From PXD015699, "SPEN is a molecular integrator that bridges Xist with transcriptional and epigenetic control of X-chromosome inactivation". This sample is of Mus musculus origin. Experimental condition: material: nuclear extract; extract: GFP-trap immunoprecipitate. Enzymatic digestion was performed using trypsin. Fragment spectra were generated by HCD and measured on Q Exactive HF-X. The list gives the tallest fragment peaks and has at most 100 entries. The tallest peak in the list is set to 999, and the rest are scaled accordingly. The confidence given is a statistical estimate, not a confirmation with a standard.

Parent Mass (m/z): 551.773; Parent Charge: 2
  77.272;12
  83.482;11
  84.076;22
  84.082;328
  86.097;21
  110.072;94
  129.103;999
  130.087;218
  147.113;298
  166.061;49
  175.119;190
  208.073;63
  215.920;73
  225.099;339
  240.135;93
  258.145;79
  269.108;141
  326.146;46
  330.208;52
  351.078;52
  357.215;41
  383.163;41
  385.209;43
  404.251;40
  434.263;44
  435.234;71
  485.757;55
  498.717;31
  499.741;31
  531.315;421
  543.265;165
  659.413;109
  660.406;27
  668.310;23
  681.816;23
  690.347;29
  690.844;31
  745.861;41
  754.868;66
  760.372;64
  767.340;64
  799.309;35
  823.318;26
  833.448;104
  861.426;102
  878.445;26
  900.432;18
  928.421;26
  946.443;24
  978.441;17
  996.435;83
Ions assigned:
  110.072 imm. H
  175.119 y1
  225.099 b2
  326.146 b3
  383.163 b4
  435.234 y3
  499.741 y8-NH3²⁺
  543.265 prec-NH3²⁺
  668.310 b6
  760.372 y6-NH3
  861.426 y7-NH3
  878.445 y7
  900.432 a8
  928.421 b8
Best hit: SHTGERPYR
Posterior probability: 0.99
Chemical formula: C46H71N17O15; Monoisotopic mass: 1101.5316 Da; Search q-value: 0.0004; Order not shown by the fragments: S1-H2, E5-R6, P7-Y8